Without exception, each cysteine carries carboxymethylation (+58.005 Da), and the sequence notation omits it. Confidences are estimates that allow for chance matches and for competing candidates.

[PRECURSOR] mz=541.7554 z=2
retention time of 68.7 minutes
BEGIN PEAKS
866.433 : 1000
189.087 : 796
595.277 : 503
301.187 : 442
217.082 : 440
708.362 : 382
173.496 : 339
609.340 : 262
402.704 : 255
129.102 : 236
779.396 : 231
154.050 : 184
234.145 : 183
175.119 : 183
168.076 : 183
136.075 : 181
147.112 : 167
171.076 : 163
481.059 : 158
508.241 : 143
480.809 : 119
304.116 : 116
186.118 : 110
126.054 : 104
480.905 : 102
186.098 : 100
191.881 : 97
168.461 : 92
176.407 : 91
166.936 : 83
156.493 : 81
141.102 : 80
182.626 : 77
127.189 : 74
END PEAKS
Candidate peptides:
1) SESALSCLSK	high
Formula: C43H75N11O19S
Theoretical neutral mass: 1081.4961 Da
Share of listed intensity explained: 54%
Precursor neutral mass: 1081.496 Da
Ions assigned: 866.433 [y8] | 189.087 [a2] | 595.277 [y5] | 217.082 [b2] | 708.362 [y6] | 129.102 [y1-H2O] | 779.396 [y7] | 234.145 [y2] | 147.112 [y1] | 508.241 [y4] | 304.116 [b3]

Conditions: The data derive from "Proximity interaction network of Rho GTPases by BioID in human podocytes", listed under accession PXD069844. The sample was sourced from Homo sapiens. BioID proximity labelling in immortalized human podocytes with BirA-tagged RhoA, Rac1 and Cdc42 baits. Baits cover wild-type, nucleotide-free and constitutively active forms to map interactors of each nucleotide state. Sample conditions: material: immortalized podocytes, streptavidin pulldown. The peptides come from proteins digested with trypsin. The instrument was Orbitrap Fusion.